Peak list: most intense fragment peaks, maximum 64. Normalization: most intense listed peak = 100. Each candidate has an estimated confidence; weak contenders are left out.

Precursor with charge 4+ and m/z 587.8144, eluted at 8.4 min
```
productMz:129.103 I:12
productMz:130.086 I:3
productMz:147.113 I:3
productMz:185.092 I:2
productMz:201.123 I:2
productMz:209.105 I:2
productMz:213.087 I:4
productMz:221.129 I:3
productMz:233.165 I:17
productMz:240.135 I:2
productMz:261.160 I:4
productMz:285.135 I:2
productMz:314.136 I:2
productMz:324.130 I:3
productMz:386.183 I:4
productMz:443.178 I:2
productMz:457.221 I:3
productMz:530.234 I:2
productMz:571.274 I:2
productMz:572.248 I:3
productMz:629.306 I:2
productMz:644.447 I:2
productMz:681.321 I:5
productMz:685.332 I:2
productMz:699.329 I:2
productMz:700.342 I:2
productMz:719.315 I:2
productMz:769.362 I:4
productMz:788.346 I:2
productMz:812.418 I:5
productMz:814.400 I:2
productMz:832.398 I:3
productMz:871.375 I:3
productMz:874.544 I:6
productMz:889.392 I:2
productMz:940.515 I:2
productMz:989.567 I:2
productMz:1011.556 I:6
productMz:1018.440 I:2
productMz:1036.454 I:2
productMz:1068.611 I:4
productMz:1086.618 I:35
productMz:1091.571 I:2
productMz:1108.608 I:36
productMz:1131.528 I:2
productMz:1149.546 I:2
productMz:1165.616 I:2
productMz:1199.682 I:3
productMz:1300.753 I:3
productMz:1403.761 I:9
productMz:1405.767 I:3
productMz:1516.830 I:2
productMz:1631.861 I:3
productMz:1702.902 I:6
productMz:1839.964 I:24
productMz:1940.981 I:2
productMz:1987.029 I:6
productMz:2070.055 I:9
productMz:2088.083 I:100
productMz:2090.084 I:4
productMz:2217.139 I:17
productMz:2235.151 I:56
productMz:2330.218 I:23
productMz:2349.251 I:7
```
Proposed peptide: LFTFHADICTLPDTEKQIKK, near certain
Elemental formula: C107H170N26O31S
Calculated monoisotopic mass: 2347.2246 Da
Precursor error: +1.7 ppm
Intensity explained: 73%
Bonds covered: 15 of 19
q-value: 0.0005
Protein: Albumin (ALB, P02769)
Position in protein: 529-548
Precursor neutral mass: 2347.228 Da
Order not shown by the fragments: T14-E15, K16-K19
Ion assignments:
| m/z | ion |
|---|---|
| 2088.083 | y18 |
| 2235.151 | y19 |
| 1086.618 | y9 |
| 1839.964 | y16 |
| 233.165 | a2 |
| 2217.139 | y19-H2O |
| 129.103 | y1-H2O |
| 1403.761 | y12 |
| 2070.055 | y18-H2O |
| 1702.902 | y15 |
| 1987.029 | y17 |
| 874.544 | y7 |
| 386.183 | int(TFH) |
| 261.160 | b2 |
| 213.087 | int(PD) |
| 1068.611 | y9-H2O |
| 1631.861 | y14 |
| 324.130 | int(HAD) |
| 832.398 | b7 |
| 147.113 | y1 |
| 1199.682 | y10 |
| 457.221 | int(TFHA) |
| 130.086 | y1-NH3 |
| 1300.753 | y11 |
| 185.092 | int(PD-CO) |
| 443.178 | int(PDTE) |
| 285.135 | int(FH) |
| 699.329 | int(PDTEKQ) |
| 209.105 | int(HA) |
| 571.274 | int(PDTEK) |
| 1516.830 | y13 |
| 1131.528 | b10-H2O |
| 644.447 | y5 |
| 314.136 | int(PDT) |
| 989.567 | y8 |
| 1149.546 | b10 |
| 814.400 | b7-H2O |

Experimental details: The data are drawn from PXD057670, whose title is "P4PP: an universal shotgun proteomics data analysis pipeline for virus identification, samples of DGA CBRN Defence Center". Culture supernatant lysed in LDS buffer with beta-mercaptoethanol, heated, sonicated, bead-disrupted; proteins bound to Sera-Mag beads (SP3), ethanol-washed, on-bead trypsin digestion 15 min at 50°C; LC-MS/MS on Q Exactive. Recorded for this sample: strain: Vero; material: cell culture supernatant; extract: SP3 bead-based trypsin digest. enzyme=trypsin. Recorded on Q Exactive.